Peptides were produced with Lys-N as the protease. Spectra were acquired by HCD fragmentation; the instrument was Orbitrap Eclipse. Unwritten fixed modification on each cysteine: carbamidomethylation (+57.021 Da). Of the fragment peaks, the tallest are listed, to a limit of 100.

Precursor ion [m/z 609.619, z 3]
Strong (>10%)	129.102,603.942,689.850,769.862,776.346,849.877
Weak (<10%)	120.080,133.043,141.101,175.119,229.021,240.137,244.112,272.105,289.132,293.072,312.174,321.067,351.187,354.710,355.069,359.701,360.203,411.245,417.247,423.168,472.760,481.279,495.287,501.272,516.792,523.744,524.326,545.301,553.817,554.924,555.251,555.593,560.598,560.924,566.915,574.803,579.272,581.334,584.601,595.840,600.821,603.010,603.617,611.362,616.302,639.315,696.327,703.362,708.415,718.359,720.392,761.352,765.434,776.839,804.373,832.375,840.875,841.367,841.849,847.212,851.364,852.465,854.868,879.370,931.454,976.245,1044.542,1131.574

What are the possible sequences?
KCCTESLVNRRPCF
Estimated probability: 0.99

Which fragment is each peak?
y13^2+ = 849.877; y12^2+ = 769.862; precursor-NH3^3+ = 603.942; y11^2+ = 689.850; y9^2+ = 574.803; y13-NH3^2+ = 841.367; y12-NH3^2+ = 761.352; y10^2+ = 639.315; y13-H2O^2+ = 840.875; Imm-C(cam) = 133.043; y9-NH3 = 1131.574; y4 = 579.272; b7 = 879.370; b2 = 289.132; y3 = 423.168; y7-NH3 = 931.454; Imm-F = 120.080; precursor-H2O^3+ = 603.617; y8-NH3 = 1044.542; b2-NH3 = 272.105; CC internal = 321.067; CC-CO internal = 293.072

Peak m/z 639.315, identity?
At m/z 639.315 the ion is y10^2+, which denotes the last 10 residues (ESLVNRRPCF), charge 2+.

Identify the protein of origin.
Albumin (ALB, P02768), residues 499 to 512; number of other genes with the same peptide: 1.

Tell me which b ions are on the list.
b2 and b7.